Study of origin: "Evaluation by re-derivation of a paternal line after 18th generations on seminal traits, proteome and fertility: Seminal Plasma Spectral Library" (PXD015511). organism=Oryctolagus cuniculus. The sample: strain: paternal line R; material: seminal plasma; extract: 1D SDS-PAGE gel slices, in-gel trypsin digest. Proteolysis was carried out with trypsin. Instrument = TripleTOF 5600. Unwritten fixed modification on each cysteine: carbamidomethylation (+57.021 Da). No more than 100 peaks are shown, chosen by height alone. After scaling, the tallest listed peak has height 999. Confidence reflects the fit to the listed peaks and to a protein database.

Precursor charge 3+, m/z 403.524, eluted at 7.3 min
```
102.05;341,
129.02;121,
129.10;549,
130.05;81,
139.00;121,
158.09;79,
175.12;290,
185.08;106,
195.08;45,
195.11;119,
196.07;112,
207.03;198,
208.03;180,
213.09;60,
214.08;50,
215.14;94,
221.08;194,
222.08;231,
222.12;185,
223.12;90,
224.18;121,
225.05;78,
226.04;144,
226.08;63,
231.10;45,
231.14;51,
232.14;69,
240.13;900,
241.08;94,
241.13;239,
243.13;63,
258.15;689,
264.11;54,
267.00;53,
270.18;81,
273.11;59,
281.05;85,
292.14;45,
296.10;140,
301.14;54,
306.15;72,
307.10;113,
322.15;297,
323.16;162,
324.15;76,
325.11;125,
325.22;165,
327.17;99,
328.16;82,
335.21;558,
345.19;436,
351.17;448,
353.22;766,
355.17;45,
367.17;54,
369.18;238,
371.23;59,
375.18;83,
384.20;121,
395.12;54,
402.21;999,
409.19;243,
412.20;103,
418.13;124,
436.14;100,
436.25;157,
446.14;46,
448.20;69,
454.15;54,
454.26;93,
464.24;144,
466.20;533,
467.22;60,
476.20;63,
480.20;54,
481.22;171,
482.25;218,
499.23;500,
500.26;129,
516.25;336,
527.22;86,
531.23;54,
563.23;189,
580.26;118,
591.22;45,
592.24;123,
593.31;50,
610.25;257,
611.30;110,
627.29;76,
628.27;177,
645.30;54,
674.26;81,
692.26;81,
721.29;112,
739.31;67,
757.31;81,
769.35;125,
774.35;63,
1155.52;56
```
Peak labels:
- 175.12: y1
- 322.15: y2
- 409.19: y3
- 466.20: y4
- 580.26: y5
- 476.20: y8^2
- 371.23: b3
- 500.26: b4
- 158.09: y1-17
- 258.15: y2-64
- 345.19: y3-64
- 402.21: y4-64
- 448.20: y4-18
- 516.25: y5-64
- 563.23: y5-17
- 692.26: y6-17
- 240.13: b2-18
- 353.22: b3-18
- 482.25: b4-18
- 611.30: b5-18
- 306.15: b5-18^2
- 102.05: a1
First choice: EKIEENGSM[Oxidation]R (99%)
Chemical formula: C47H81N15O20S
Calculated mass: 1207.5503 Da
Share of listed intensity explained: 42%
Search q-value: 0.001
Neutral mass: 1207.550 Da